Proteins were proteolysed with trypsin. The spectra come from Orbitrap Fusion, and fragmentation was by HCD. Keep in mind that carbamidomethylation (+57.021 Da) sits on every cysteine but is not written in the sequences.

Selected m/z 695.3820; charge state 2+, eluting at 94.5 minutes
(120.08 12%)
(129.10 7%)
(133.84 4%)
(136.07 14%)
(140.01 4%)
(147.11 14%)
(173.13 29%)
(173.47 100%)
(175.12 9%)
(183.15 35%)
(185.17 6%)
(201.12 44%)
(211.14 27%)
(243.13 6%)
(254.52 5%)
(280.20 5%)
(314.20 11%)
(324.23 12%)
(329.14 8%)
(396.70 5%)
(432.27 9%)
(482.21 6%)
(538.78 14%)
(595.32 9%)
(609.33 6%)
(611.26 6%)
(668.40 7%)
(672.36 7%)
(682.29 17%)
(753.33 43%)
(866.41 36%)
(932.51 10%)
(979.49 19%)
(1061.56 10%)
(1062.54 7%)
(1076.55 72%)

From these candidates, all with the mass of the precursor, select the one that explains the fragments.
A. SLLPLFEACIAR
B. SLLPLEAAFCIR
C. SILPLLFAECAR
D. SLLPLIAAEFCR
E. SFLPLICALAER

The answer is D, SLLPLIAAEFCR. Matched b and y fragment ions: 8 for A, 8 for B, 9 for C, 12 for D and 1 for E.

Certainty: confident
Assigned peaks: 1076.55 = y9, 201.12 = b2, 753.33 = y6, 866.41 = y7, 183.15 = int(LP-CO), 173.13 = a2, 211.14 = int(LP), 979.49 = y8, 682.29 = y5, 538.78 = y9++, 324.23 = int(LLP), 120.08 = F immonium, 314.20 = b3, 595.32 = y10++, 175.12 = y1, 482.21 = y3, 611.26 = y4